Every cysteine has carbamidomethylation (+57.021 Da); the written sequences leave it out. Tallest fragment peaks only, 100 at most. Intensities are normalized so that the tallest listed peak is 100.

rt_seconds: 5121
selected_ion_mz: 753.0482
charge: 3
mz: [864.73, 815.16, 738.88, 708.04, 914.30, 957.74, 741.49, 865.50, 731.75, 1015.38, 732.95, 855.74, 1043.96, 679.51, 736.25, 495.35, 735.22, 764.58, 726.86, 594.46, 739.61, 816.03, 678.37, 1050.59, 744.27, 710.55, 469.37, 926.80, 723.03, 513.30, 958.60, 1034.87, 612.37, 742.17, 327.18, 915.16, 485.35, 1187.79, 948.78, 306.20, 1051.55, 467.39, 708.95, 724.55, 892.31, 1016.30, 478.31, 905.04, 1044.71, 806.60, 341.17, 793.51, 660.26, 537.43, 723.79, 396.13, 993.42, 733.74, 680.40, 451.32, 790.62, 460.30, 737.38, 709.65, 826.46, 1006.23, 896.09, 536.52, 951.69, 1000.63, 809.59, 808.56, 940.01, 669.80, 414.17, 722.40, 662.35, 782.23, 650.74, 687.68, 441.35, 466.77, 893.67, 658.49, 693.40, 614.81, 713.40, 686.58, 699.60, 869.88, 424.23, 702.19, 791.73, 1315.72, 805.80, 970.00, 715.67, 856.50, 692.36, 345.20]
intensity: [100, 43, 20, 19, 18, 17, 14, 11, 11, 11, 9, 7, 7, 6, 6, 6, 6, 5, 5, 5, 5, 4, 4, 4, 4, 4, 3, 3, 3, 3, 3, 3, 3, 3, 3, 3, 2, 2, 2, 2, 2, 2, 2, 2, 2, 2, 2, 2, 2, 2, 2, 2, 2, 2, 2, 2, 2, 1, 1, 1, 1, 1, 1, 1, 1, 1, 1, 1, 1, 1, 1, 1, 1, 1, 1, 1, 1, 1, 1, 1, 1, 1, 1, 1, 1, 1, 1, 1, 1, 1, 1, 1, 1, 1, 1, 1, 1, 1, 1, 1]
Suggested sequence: (+43.01)-KGDSVVTIGGLHGTVDSIDESK (moderate); or K(+43.01)GDSVVTIGGLHGTVDSIDESK (very low)
Fragment annotation for the leading candidate:
327.18	b3-NH3
513.30	b5-NH3
594.46	y11 2+
612.37	b6-NH3
678.37	y6
679.51	y13 2+
708.04	y14 2+
764.58	y15 2+
815.16	y16 2+
864.73	y17 2+
914.30	y18 2+
957.74	y19 2+ or b10
1015.38	y20 2+
1050.59	y10
1051.55	y10 13C
1187.79	y11

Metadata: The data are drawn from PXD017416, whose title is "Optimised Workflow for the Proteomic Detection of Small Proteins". Source species: Bacillus subtilis subsp. subtilis str. 168. Recorded for this sample: strain: 168 trp+; material: cells; extract: Lys-C digest; method: LTQ Orbitrap Elite, CID. The spectra were recorded with CID fragmentation. Expect fragment mass errors of up to 0.5 m/z.